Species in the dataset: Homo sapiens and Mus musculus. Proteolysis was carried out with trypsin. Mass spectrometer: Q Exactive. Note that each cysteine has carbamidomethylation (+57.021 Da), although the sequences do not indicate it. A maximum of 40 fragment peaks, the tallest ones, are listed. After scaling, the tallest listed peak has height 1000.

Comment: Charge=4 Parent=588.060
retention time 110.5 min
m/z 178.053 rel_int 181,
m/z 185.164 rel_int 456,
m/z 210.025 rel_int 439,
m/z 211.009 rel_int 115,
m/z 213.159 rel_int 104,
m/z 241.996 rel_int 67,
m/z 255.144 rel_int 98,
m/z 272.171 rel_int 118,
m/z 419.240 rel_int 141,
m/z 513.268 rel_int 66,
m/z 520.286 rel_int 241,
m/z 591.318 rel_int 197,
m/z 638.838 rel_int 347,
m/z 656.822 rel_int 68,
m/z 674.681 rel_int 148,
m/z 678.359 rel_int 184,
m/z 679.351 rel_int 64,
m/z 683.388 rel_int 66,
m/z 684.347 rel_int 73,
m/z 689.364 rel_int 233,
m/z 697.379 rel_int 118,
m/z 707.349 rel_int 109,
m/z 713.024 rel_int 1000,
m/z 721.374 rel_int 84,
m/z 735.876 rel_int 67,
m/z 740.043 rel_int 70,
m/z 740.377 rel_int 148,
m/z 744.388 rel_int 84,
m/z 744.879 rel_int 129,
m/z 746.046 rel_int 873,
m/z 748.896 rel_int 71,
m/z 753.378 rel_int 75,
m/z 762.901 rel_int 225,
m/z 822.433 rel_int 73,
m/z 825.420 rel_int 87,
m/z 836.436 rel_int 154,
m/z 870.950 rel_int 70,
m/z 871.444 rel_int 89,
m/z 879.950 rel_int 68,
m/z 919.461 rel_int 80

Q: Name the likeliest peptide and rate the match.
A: IVDNVRPDRQTVMFSATFPR [high]

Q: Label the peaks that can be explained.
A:
185.164 → a2
213.159 → b2
255.144 → y2-NH3
272.171 → y2
419.240 → y3
520.286 → y4
591.318 → y5
638.838 → b11-H2O++
674.681 → y17+++
678.359 → y6
697.379 → b12++
713.024 → y18+++
746.046 → y19+++
762.901 → b13++
825.420 → y7
836.436 → b14++
870.950 → b15-H2O++
871.444 → b15-NH3++
879.950 → b15++